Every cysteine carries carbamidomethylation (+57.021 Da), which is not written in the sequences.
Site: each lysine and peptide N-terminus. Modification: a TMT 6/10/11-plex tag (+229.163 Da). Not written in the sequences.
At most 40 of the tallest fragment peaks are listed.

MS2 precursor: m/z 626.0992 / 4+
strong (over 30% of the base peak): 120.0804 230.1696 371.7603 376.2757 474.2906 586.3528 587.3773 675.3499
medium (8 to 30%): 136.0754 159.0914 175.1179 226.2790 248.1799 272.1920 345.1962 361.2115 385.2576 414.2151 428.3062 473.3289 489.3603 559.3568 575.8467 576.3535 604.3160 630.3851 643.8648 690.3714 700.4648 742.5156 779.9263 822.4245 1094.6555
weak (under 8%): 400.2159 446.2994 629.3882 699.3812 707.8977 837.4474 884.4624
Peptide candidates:
- MILIQDGSQN[Deamidated]TNVDKPLR: 0.90
- MILIQDGSQNTN[Deamidated]VDKPLR: 0.05
The doubt is over which residue is modified.
Calculated monoisotopic mass: 2500.3725 Da | Bonds covered: 12 of 17 | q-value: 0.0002 | Residues whose order the peaks leave open: G7-S8, T11-D14, P16-L17
Assignments for the first candidate: y1 = 175.1179, y3 = 385.2576, y4 = 742.5156, y4²⁺ = 371.7603, y4³⁺ = 248.1799, y8²⁺ = 586.3528, y9²⁺ = 643.8648, y10²⁺ = 707.8977, y12²⁺ = 779.9263, y13²⁺ = 837.4474, b1 = 361.2115, b2 = 474.2906, b3 = 587.3773, b4 = 700.4648, y10-NH3²⁺ = 699.3812, a2 = 446.2994, whole tag = 230.1696

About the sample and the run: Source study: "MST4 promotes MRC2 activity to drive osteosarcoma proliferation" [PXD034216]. Species sampled: Homo sapiens. Sample conditions: strain: SaOS-2; material: osteosarcoma cells; tmt mix: MST4 overexpression and empty vector control, three replicates each. The digestion used trypsin. MS2 spectra: HCD, acquired on Orbitrap Fusion.